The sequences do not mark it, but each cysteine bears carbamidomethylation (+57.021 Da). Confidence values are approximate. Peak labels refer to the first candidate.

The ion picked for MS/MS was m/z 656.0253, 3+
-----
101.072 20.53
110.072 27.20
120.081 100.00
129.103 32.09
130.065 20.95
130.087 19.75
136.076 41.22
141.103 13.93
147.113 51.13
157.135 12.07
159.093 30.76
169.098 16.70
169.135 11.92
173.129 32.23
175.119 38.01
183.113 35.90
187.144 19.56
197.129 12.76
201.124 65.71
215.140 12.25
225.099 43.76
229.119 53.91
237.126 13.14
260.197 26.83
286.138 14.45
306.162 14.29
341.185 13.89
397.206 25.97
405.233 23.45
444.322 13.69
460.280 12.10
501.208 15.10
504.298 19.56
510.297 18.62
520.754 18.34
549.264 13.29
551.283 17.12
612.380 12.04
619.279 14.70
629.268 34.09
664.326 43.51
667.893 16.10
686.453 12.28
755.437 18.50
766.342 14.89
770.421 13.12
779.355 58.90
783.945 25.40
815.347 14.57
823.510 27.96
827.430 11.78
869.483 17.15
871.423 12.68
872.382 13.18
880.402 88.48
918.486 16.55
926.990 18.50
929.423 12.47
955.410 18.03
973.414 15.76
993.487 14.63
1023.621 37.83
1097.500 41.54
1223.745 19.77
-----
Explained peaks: imm Q = 101.072 | imm H = 110.072 | y1-H2O = 129.103 | y1-NH3 = 130.087 | y1 = 147.113 | y3++ = 187.144 | a2 = 201.124 | b2 = 229.119 | y2 = 260.197 | b3 = 286.138 | y4 = 444.322 | y8-NH3++ = 460.280 | y11++ = 612.380 | y12-NH3++ = 667.893 | y6 = 686.453 | y14++ = 755.437 | y15++ = 783.945 | y7 = 823.510 | y17++ = 869.483 | y18-NH3++ = 918.486 | y18++ = 926.990 | y9 = 1023.621 | y11 = 1223.745
First choice: LDGNGGTQSLSLHEIALLK
Posterior probability: 0.99
Theoretical neutral mass: 1965.0531 Da
Explained intensity: 36%
From protein: ATP-dependent RNA helicase DHX29 (DHX29, A0A8V0YU49)
Taxon: Gallus gallus
Observed mass: 1965.054 Da
Order taken from the database: G6-Q8, S9-L10, S11-L12, E14-I15
Another precursor seems to contribute: SHFEQWGTLTDCVVMR, 3+, precursor 655.97. Ions: y1 = 175.119 | b2 = 225.099 | y2 = 306.162 | b4 = 501.208 | y4 = 504.298 | b5 = 629.268 | y5 = 664.326 | y6 = 779.355 | b6 = 815.347 | y7 = 880.402 | b8 = 973.414 | y8 = 993.487

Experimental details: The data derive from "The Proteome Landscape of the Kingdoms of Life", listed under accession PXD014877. Experimental condition: organism: Gallus gallus; fraction: high-pH fraction 7. Digestion protease: trypsin. MS2 spectra: HCD, acquired on Q Exactive.